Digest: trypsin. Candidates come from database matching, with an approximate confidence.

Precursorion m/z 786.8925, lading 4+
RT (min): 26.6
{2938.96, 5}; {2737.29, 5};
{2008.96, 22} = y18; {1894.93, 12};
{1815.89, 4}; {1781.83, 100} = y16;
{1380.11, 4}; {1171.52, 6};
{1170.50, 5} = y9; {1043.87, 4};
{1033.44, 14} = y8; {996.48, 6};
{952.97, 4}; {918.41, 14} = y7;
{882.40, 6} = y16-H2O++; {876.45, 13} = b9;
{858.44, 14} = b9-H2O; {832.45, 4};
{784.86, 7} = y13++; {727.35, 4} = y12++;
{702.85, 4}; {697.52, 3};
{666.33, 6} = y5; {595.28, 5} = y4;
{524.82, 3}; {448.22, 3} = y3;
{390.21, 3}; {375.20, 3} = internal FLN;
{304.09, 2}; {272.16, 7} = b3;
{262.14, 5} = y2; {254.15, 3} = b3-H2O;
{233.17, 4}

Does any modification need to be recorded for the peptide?
Yes, it is modified: deamidation on N22.

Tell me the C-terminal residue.
K, that is, lysine.

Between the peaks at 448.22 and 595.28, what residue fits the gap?
The step is 147.06; phenylalanine (F) has residue mass 147.07 and matches it.

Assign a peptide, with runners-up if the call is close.
VATLTDFGAFLNLGGVDGLLHN(+0.98)HDAFWDK 98%

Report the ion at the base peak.
You are looking at y16 at m/z 1781.83, which corresponds to the last 16 residues (GGVDGLLHNHDAFWDK), charge 1+.

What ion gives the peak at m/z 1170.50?
What appears at m/z 1170.50 is y9, namely the last 9 residues (HNHDAFWDK), charge 1+.

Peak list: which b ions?
b3 and b9.

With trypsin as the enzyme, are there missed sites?
Zero.